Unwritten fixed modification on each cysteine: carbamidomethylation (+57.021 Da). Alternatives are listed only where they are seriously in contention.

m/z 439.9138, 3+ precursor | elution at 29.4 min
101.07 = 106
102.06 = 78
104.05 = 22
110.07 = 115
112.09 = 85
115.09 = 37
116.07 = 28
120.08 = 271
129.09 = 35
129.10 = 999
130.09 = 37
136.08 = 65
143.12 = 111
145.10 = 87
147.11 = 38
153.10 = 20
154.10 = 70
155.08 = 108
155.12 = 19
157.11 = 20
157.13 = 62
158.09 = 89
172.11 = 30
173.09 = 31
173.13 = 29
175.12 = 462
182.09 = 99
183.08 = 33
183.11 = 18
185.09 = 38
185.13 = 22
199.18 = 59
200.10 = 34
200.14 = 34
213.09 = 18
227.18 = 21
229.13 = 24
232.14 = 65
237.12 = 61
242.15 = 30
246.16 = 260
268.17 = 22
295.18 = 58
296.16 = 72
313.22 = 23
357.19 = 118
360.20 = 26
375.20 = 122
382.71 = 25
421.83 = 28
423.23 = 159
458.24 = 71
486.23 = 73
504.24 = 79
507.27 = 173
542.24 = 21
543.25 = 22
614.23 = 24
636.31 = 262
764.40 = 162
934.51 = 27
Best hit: QALAGIKEFQGR [confident]
Modified residues: none
Calculated monoisotopic mass: 1316.7201 Da
Bond coverage: 8 of 11
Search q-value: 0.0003
Order taken from the database: Q1-A2, L3-A4, G5-I6
Annotated peaks:
175.12 y1
120.08 Imm-F
636.31 y5
507.27 y4
764.40 y6
423.23 b5-H2O
101.07 a1
182.09 b2-H2O
158.09 y1-NH3
112.09 Imm-R-NH3
102.06 Imm-E
296.16 b3-NH3
232.14 y2
295.18 b3-H2O
200.10 b2
183.08 b2-NH3
242.15 internal LAG
172.11 a2
934.51 y8
360.20 y3
382.71 y6 2+
157.11 y1-H2O

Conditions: Derived from Microbacterium sp. Digestion of the proteins employed trypsin. The experiment used Q Exactive HF as its mass spectrometer.